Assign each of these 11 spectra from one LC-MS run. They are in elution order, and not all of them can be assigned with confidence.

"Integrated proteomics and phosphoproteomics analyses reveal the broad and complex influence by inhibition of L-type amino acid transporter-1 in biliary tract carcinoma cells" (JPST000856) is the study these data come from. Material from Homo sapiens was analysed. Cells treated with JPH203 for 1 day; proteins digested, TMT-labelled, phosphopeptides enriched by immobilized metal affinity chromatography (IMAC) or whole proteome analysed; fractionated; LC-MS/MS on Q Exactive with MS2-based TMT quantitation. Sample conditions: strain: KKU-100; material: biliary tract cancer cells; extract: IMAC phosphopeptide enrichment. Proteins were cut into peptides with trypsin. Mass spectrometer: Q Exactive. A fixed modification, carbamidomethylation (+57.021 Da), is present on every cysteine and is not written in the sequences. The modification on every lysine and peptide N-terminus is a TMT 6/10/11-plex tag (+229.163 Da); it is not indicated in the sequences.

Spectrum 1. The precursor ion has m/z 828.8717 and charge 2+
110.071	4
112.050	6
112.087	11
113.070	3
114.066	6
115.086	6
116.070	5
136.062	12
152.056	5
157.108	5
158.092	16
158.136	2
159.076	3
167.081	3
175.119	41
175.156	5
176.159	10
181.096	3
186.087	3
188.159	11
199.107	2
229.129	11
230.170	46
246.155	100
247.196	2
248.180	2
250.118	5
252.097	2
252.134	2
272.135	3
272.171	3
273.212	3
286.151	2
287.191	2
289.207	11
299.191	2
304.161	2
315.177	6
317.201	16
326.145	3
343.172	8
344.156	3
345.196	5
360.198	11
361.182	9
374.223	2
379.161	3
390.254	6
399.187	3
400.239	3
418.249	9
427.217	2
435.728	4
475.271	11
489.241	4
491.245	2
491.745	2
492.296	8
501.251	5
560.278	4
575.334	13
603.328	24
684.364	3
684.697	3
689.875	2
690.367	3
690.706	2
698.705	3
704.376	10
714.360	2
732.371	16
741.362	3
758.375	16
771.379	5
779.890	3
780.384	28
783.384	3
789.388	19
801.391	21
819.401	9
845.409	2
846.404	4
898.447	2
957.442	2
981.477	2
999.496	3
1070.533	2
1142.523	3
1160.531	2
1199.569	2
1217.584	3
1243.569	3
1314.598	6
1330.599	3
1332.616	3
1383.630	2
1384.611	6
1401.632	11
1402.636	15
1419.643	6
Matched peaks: 175.119 = y1, 246.155 = y2, 360.198 = y3, 489.241 = y4, 560.278 = y5, 758.375 = y7, 317.201 = b1, 418.249 = b2, 475.271 = b3, 603.328 = b4, 732.371 = b5, 157.108 = y1-H2O, 158.092 = y1-NH3, 229.129 = y2-NH3, 343.172 = y3-NH3, 400.239 = b2-H2O, 714.360 = b5-H2O, 801.391 = b6-H3PO4, 898.447 = b7-H3PO4, 999.496 = b8-H3PO4, 1070.533 = b9-H3PO4, 1199.569 = b10-H3PO4, 289.207 = a1, 390.254 = a2, 575.334 = a4, 704.376 = a5, 779.890 = p-H3PO4^2, 159.076 = internal TG, 181.096 = internal PT-H2O, 186.087 = internal GQ, 199.107 = internal PT, 399.187 = internal PTAE, 112.087 = immonium R-NH3, 230.170 = whole tag
Matches:
1) STGQES[Phospho]PTAENAR, probability 99%
Peptide ends: one end was not made by the enzyme; Order taken from the database: P7-T8

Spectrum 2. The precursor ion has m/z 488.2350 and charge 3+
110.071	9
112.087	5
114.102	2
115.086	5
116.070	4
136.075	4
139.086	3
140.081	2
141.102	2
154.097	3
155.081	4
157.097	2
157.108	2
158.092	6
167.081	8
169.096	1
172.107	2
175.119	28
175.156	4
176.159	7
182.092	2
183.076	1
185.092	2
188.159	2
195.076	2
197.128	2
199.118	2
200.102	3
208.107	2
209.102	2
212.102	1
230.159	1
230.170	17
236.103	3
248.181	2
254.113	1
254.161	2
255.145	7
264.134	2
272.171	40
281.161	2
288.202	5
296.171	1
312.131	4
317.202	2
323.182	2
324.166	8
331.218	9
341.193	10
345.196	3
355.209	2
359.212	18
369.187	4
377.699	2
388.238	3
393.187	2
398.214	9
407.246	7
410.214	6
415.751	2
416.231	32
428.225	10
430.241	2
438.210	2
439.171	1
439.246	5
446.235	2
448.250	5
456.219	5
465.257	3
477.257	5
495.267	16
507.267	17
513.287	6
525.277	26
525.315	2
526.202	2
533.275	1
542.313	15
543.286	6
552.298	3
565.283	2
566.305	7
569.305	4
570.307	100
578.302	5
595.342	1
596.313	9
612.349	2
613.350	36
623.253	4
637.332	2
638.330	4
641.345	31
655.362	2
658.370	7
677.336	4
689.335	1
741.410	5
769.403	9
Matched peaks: 175.119 = y1, 272.171 = y2, 439.171 = y3, 526.202 = y4, 623.253 = y5, 312.131 = y5^2, 359.212 = b1, 416.231 = b2, 513.287 = b3, 570.307 = b4, 641.345 = b5, 769.403 = b6, 157.108 = y1-H2O, 158.092 = y1-NH3, 254.161 = y2-H2O, 255.145 = y2-NH3, 341.193 = y3-H3PO4, 428.225 = y4-H3PO4, 525.277 = y5-H3PO4, 596.313 = y6-H3PO4, 552.298 = b4-H2O, 331.218 = a1, 388.238 = a2, 542.313 = a4, 613.350 = a5, 741.410 = a6, 141.102 = internal AP-CO, 155.081 = internal GP, 157.097 = internal PS-CO, 167.081 = internal PS-H2O, 169.096 = internal AP, 172.107 = internal AQ-CO, 185.092 = internal PS, 200.102 = internal AQ, 212.102 = internal GPG, 112.087 = immonium R-NH3, 230.170 = whole tag
Matches:
1) EGPGAQAPSS[Phospho]PR, probability 98%
Peptide ends: one end was not made by the enzyme; Order taken from the database: none

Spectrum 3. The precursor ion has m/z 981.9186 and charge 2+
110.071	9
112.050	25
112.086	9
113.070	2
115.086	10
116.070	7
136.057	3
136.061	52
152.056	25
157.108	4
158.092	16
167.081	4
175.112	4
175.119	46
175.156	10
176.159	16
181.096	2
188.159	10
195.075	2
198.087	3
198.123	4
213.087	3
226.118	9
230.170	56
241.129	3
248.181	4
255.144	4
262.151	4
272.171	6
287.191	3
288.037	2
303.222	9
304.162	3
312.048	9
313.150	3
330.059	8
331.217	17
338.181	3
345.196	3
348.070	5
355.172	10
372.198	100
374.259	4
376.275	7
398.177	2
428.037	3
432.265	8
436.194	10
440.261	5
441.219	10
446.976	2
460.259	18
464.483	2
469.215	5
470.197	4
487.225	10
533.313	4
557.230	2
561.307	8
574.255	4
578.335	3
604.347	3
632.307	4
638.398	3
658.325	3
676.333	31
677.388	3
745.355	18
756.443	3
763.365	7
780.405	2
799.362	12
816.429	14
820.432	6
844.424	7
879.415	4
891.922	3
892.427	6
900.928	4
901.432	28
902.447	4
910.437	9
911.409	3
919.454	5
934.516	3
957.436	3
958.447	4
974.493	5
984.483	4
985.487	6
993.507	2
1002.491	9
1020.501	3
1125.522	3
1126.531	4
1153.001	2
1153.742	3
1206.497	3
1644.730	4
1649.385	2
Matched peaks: 175.119 = y1, 436.194 = y4, 331.217 = b1, 460.259 = b2, 561.307 = b3, 676.333 = b4, 763.365 = b5, 919.454 = b7, 1020.501 = b8, 157.108 = y1-H2O, 158.092 = y1-NH3, 372.198 = y4-CH4SO, 487.225 = y5-CH4SO, 658.325 = b4-H2O, 745.355 = b5-H2O, 844.424 = b6-H2O, 1002.491 = b8-H2O, 303.222 = a1, 432.265 = a2, 533.313 = a3, 112.086 = immonium R-NH3, 230.170 = whole tag
Matches:
1) TETDSVGTPQS[Phospho]N[Deamidated]GGM[Oxidation]R, probability 70%
2) TETDSVGTPQ[Deamidated]S[Phospho]NGGM[Oxidation]R, probability 5%
3) something unlisted, probability 25%

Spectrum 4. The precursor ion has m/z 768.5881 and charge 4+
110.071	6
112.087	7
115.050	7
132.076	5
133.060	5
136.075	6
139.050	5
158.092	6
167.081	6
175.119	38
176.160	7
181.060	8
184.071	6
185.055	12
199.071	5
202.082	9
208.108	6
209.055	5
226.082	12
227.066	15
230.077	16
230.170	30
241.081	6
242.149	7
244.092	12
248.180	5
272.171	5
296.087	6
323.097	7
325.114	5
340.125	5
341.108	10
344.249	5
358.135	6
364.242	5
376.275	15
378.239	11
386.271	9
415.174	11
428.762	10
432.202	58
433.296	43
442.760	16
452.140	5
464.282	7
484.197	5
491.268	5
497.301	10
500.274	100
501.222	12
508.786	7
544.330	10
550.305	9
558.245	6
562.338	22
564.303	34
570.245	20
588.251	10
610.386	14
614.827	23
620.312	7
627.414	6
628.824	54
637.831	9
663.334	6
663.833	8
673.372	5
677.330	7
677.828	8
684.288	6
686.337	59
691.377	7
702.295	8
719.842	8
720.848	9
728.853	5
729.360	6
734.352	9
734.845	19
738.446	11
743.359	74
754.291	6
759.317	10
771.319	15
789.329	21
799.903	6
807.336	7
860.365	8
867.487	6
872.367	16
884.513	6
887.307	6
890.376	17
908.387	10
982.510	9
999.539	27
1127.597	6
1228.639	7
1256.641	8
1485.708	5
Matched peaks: 175.119 = y1, 432.202 = y3, 887.307 = y7, 386.271 = b1, 627.414 = b3, 378.239 = b4^2, 884.513 = b5, 442.760 = b5^2, 999.539 = b6, 500.274 = b6^2, 1127.597 = b7, 564.303 = b7^2, 1256.641 = b8, 628.824 = b8^2, 686.337 = b9^2, 1485.708 = b10, 743.359 = b10^2, 799.903 = b11^2, 158.092 = y1-NH3, 415.174 = y3-NH3, 501.222 = y4-H2O, 588.251 = y5-H3PO4, 702.295 = y6-H3PO4, 789.329 = y7-H3PO4, 890.376 = y8-H3PO4, 497.301 = b2-NH3, 610.386 = b3-NH3, 738.446 = b4-NH3, 867.487 = b5-NH3, 982.510 = b6-NH3, 491.268 = b6-H2O^2, 620.312 = b8-NH3^2, 677.330 = b9-H2O^2, 677.828 = b9-NH3^2, 734.352 = b10-H2O^2, 734.845 = b10-NH3^2, 1228.639 = a8, 184.071 = internal SN-H2O, 202.082 = internal SN, 230.077 = internal N[Deamidated]N, 242.149 = internal QL, 244.092 = internal DQ, 358.135 = internal QDN, 112.087 = immonium R-NH3, 230.170 = whole tag
Matches:
1) RQLQEDQEN[Deamidated]NLQDNQTSNS[Phospho]SPCR, probability 80%
2) RQLQEDQENN[Deamidated]LQDNQTSNS[Phospho]SPCR, probability 5%

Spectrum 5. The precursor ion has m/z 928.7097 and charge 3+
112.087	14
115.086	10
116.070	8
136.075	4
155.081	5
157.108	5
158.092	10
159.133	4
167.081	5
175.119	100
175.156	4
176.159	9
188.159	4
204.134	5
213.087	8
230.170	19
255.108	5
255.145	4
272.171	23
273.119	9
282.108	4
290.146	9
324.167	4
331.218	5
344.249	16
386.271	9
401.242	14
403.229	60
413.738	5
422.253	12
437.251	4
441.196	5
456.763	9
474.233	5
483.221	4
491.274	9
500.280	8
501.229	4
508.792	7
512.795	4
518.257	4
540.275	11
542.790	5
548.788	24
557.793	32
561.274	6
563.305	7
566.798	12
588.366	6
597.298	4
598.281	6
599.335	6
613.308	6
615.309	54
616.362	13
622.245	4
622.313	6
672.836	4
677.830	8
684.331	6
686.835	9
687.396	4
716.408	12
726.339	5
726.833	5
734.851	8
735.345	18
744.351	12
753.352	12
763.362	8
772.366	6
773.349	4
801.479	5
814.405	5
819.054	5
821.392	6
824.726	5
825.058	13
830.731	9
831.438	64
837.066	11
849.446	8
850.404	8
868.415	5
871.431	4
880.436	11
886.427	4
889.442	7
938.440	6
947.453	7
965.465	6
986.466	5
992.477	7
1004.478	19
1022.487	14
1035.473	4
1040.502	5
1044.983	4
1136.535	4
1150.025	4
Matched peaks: 175.119 = y1, 290.146 = y2, 403.229 = y3, 518.257 = y4, 615.309 = y5, 386.271 = b1, 616.362 = b3, 687.396 = b4, 422.253 = b5^2, 157.108 = y1-H2O, 158.092 = y1-NH3, 273.119 = y2-NH3, 501.229 = y4-NH3, 597.298 = y5-H2O, 598.281 = y5-NH3, 684.331 = y6-H3PO4, 599.335 = b3-NH3, 413.738 = b5-NH3^2, 456.763 = b6-H3PO4^2, 500.280 = b7-H3PO4^2, 557.793 = b8-H3PO4^2, 622.313 = b9-H3PO4^2, 686.835 = b10-H3PO4^2, 772.366 = b12-H3PO4^2, 588.366 = a3, 441.196 = internal PDLD, 112.087 = immonium R-NH3, 230.170 = whole tag
Matches:
1) RTEARS[Phospho]SDEENGPPS[Phospho]S[Phospho]PDLDR, probability 75%
2) RTEARSS[Phospho]DEENGPPS[Phospho]S[Phospho]PDLDR, probability 20%
Same sequence; the site is what is uncertain.

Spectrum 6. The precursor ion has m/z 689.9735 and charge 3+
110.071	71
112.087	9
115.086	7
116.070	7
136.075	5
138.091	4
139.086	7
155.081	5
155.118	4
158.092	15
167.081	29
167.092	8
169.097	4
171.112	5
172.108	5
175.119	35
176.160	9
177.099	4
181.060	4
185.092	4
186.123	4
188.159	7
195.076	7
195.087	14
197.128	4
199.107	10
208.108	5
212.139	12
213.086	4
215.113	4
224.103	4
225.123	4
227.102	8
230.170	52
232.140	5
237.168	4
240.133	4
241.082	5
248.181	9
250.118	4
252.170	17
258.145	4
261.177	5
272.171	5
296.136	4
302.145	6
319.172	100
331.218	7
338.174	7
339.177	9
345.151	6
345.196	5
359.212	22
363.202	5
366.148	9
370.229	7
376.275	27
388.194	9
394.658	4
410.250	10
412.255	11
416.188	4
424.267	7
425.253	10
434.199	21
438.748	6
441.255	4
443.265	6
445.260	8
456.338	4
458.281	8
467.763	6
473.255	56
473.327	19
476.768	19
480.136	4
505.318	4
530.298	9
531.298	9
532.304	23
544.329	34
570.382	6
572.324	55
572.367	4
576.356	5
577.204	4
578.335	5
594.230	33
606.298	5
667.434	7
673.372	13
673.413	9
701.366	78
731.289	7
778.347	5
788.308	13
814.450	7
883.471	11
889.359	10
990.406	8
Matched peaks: 175.119 = y1, 232.140 = y2, 319.172 = y3, 434.199 = y4, 594.230 = y5, 731.289 = y6, 366.148 = y6^2, 788.308 = y7, 394.658 = y7^2, 889.359 = y8, 359.212 = b1, 473.255 = b2, 572.324 = b3, 701.366 = b4, 814.450 = b5, 158.092 = y1-NH3, 215.113 = y2-NH3, 302.145 = y3-NH3, 416.188 = y4-H2O, 577.204 = y5-NH3, 883.471 = b6-H2O, 331.218 = a1, 445.260 = a2, 544.329 = a3, 673.372 = a4, 167.081 = internal SP-H2O, 167.092 = internal GH-CO, 185.092 = internal SP, 195.087 = internal GH, 296.136 = internal TGH, 110.071 = immonium H, 112.087 = immonium R-NH3, 230.170 = whole tag
Matches:
1) ENVELSPT[Phospho]TGHCN[Deamidated]SGR, probability 75%
2) something unlisted, probability 25%

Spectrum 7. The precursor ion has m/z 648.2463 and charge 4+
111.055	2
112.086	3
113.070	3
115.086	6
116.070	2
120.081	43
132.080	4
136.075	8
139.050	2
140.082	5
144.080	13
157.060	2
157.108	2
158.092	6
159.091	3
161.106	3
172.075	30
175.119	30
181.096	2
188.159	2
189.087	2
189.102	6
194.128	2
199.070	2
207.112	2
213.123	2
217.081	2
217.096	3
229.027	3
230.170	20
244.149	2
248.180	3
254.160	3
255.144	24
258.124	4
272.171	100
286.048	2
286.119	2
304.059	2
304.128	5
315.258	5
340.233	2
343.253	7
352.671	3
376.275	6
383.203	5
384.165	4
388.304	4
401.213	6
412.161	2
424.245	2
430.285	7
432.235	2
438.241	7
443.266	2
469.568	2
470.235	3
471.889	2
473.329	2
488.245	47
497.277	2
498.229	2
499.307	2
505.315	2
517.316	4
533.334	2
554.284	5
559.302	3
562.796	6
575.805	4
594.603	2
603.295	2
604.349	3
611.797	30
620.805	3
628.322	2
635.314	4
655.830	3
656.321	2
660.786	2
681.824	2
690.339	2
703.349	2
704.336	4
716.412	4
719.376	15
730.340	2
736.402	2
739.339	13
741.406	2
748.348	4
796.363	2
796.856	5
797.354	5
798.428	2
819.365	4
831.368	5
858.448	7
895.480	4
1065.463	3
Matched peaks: 175.119 = y1, 272.171 = y2, 401.213 = y3, 488.245 = y4, 635.314 = y5, 343.253 = b1, 430.285 = b2, 517.316 = b3, 604.349 = b4, 719.376 = b5, 438.241 = b6^2, 660.786 = b9^2, 157.108 = y1-H2O, 158.092 = y1-NH3, 254.160 = y2-H2O, 255.144 = y2-NH3, 383.203 = y3-H2O, 470.235 = y4-H2O, 704.336 = y6-H3PO4, 352.671 = y6-H3PO4^2, 819.365 = y7-H3PO4, 499.307 = b3-H2O, 858.448 = b6-NH3, 554.284 = b8-H3PO4^2, 611.797 = b9-H3PO4^2, 315.258 = a1, 189.087 = internal SE-CO, 199.070 = internal SE-H2O, 217.081 = internal SE, 112.086 = immonium R-NH3, 120.081 = immonium F, 136.075 = immonium Y, 230.170 = whole tag
Matches:
1) LSSSDRYS[Phospho]DAS[Phospho]DDS[Phospho]FSEPR, probability 98%
Order taken from the database: Y7-D9, A10-S14

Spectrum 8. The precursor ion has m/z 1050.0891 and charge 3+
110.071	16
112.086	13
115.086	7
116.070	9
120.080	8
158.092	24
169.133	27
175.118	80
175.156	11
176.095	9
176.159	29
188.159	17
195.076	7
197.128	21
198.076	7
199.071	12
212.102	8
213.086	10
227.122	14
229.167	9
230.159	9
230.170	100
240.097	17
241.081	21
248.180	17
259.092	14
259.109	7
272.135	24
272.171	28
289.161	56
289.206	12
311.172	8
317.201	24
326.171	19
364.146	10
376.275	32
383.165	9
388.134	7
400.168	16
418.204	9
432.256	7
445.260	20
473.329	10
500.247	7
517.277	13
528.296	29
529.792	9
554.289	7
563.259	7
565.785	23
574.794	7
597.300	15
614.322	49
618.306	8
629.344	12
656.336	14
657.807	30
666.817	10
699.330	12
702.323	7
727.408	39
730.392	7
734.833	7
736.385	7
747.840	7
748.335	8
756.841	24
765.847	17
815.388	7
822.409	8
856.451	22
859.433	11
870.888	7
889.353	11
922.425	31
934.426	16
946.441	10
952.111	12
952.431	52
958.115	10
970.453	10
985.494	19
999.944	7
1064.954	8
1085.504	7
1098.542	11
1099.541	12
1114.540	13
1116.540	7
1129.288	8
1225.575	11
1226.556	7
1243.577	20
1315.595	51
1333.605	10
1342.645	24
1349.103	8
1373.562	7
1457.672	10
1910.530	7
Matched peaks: 175.118 = y1, 289.161 = y2, 418.204 = y3, 517.277 = y4, 614.322 = y5, 727.408 = y6, 856.451 = y7, 985.494 = y8, 1114.540 = y9, 1243.577 = y10, 1342.645 = y11, 1457.672 = y12, 317.201 = b1, 445.260 = b2, 158.092 = y1-NH3, 272.135 = y2-NH3, 500.247 = y4-NH3, 597.300 = y5-NH3, 1225.575 = y10-H2O, 1226.556 = y10-NH3, 528.296 = b3-H3PO4, 629.344 = b4-H3PO4, 730.392 = b5-H3PO4, 859.433 = b6-H3PO4, 565.785 = b8-H3PO4^2, 289.206 = a1, 326.171 = internal PVE, 388.134 = internal EEE, 112.086 = immonium R-NH3, 230.170 = whole tag
Matches:
1) SQT[Phospho]TTERDS[Phospho]DT[Phospho]DVEEEELPVENR, probability 50%
2) SQTTT[Phospho]ERDS[Phospho]DT[Phospho]DVEEEELPVENR, probability 25%
3) SQTT[Phospho]TERDS[Phospho]DT[Phospho]DVEEEELPVENR, probability 20%
Same sequence; the site is what is uncertain.

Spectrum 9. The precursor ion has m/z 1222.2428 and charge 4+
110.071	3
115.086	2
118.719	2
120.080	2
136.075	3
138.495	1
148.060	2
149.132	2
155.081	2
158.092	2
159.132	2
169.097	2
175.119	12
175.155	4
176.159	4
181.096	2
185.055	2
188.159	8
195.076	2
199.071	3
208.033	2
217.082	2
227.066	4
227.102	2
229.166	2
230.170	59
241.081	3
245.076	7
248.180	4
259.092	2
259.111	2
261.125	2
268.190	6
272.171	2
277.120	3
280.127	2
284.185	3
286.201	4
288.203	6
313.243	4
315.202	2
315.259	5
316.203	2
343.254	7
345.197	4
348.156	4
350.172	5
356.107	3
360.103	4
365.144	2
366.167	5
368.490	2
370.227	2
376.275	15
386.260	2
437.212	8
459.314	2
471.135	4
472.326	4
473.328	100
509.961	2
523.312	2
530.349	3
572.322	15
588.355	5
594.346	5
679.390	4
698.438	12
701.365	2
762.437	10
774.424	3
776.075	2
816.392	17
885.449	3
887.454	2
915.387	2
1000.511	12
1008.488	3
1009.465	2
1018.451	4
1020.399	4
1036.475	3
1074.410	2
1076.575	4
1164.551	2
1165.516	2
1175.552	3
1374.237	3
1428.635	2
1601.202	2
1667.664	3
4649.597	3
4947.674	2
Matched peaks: 376.275 = y1, 473.328 = y2, 588.355 = y3, 774.424 = y5, 1000.511 = y7, 679.390 = y8^2, 343.254 = b1, 572.322 = b4, 701.365 = b5, 816.392 = b6, 1036.475 = b8, 1165.516 = b9, 1667.664 = b13, 885.449 = y6-H2O, 1008.488 = y14-H3PO4^2, 315.259 = a1, 217.082 = internal DE-CO, 227.066 = internal DE-H2O, 227.102 = internal PE, 241.081 = internal EE-H2O, 245.076 = internal DE, 259.092 = internal EE, 360.103 = internal DED, 136.075 = immonium Y, 230.170 = whole tag
Matches:
1) LGGDEDGYEEEEDENS[Phospho]RQS[Phospho]EDDDS[Phospho]ETEKPEADDPK, probability 50%
2) LGGDEDGYEEEEDENS[Phospho]RQS[Phospho]EDDDSET[Phospho]EKPEADDPK, probability 20%
3) something unlisted, probability 30%
Same sequence; the site is what is uncertain.

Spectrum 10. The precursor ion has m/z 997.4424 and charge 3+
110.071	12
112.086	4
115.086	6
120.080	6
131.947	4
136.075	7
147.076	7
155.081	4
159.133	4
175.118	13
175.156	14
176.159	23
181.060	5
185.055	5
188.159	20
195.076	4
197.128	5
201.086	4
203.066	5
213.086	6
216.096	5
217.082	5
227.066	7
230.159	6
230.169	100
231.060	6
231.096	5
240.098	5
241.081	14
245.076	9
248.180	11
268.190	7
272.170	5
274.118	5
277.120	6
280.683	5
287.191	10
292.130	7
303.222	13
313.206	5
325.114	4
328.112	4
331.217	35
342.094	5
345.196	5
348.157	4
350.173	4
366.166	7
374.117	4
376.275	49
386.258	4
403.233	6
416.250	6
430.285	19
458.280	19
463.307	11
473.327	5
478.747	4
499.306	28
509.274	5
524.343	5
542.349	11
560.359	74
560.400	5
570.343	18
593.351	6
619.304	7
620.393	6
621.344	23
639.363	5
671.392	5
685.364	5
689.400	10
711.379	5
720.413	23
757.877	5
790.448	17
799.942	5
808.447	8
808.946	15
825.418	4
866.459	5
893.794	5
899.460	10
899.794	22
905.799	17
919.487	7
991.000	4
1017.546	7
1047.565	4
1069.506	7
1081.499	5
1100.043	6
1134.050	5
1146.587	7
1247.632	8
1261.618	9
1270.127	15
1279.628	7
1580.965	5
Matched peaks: 376.275 = y1, 463.307 = y2, 560.359 = y3, 280.683 = y3^2, 689.400 = y4, 790.448 = y5, 919.487 = y6, 1247.632 = y9, 808.447 = y12^2, 331.217 = b1, 430.285 = b2, 542.349 = y3-H2O, 272.170 = y3-NH3^2, 671.392 = y4-H2O, 499.306 = b3-H3PO4, 570.343 = b4-H3PO4, 303.222 = a1, 112.086 = immonium R-NH3, 230.169 = whole tag, 808.946 = y12^2 isotope
Matches:
1) TVS[Phospho]AS[Phospho]ES[Phospho]EDRLVAEQETEPSK, probability 95%
Order taken from the database: S3-D9, R10-V12, A13-Q15

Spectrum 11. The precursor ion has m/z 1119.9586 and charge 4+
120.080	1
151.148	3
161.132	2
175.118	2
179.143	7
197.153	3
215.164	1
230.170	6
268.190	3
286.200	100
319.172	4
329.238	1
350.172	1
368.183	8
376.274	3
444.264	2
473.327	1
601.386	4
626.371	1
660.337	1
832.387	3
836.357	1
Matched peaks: 175.118 = y1, 319.172 = y3, 836.357 = y7, 329.238 = b1, 444.264 = b2, 660.337 = b4, 832.387 = b6, 120.080 = immonium F, 230.170 = whole tag
Matches:
1) VDSEGDFS[Phospho]ENDDAAGDFRS[Phospho]GDEEFKGEDELCDSGR picked at isotope +2, probability 55%
2) something unlisted, probability 45%